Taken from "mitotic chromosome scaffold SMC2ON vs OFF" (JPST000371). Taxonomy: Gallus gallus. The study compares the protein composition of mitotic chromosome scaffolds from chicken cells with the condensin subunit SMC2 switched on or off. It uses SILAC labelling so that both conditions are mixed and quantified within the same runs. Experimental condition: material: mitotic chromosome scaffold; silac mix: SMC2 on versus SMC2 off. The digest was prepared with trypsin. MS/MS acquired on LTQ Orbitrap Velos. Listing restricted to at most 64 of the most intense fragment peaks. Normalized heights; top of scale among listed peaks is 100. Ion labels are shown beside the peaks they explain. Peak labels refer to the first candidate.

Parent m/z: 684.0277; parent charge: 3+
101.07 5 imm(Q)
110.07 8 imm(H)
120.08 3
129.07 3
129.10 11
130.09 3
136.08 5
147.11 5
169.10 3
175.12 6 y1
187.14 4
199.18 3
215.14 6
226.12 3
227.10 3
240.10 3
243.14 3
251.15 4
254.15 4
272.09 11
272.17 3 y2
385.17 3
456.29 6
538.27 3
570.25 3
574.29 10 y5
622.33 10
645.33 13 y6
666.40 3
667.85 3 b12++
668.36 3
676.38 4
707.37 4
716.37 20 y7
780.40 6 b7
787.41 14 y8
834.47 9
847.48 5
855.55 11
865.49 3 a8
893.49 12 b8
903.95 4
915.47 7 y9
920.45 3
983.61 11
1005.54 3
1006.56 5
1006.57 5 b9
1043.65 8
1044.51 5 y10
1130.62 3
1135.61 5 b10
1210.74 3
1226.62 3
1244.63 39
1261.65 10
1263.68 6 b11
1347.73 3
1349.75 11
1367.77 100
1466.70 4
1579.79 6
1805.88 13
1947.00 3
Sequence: AKHDSQLLLEQAAASTNPR
Confidence: 99%
Modifications: none
Chemical formula: C86H144N28O30
Monoisotopic mass: 2049.0603 Da
Observed mass: 2049.061 Da
Order taken from the database: A1-L7, S15-N17